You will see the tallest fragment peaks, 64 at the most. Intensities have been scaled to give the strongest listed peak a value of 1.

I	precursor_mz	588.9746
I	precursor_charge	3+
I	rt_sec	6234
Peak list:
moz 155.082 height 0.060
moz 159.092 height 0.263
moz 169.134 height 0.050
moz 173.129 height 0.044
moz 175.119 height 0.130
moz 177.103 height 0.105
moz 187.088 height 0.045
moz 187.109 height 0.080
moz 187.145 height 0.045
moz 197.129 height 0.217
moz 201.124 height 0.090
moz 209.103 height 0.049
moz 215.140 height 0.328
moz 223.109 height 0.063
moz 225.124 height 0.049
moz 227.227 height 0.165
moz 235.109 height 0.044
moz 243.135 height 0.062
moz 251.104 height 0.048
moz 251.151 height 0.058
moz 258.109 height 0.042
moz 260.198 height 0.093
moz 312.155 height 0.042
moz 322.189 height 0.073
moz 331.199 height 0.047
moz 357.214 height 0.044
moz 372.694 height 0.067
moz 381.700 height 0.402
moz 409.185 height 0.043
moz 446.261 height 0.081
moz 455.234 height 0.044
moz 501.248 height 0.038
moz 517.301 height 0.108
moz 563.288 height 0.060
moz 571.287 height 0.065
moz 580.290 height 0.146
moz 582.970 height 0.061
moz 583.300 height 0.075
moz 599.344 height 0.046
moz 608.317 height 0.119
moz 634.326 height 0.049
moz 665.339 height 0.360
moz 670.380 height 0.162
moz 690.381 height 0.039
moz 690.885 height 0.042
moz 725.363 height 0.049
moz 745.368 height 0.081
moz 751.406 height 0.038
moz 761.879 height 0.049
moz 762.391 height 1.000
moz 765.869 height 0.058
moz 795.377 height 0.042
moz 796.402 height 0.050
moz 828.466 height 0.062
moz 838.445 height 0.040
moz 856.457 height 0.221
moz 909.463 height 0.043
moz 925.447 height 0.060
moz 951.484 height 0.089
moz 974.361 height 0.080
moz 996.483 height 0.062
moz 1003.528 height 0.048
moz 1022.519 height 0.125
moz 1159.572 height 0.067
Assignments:
  175.12 y1 +R
  322.19 y2 +F
  608.32 y5 +SQA
  665.34 y6 +G
  762.39 y7 +P
  381.70 y7²⁺
  909.46 y8 +F
  455.23 y8²⁺
  357.21 b3 +KLD
  599.34 b5 +LE
  670.38 b6 +A
  856.46 b7 +W
  1003.53 b8 +F
  745.37 y7-NH3
  372.69 y7-H2O²⁺
  838.45 b7-H2O
  828.47 a7
  582.97 parent-H2O³⁺
  583.30 parent-NH3³⁺
  155.08 internal-PG
  215.14 internal-LE-CO
  225.12 internal-LE-H2O
  243.14 internal-LE
  159.09 immonium W
Peptide candidates: {"KLDLEAWFPGSQAFR": "99%"}
Modified residues: none
Chemical formula: C83H121N21O22
Precursor error: +1.4 ppm
Explained intensity: 58%
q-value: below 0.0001
From protein: Serine--tRNA ligase, cytoplasmic (sars1, Q6DRC0)
Neutral mass: 1763.902 Da

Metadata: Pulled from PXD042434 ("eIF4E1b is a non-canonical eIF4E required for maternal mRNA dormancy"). The sample was obtained from Danio rerio. For digestion, trypsin was used. Fragmentation mode: HCD.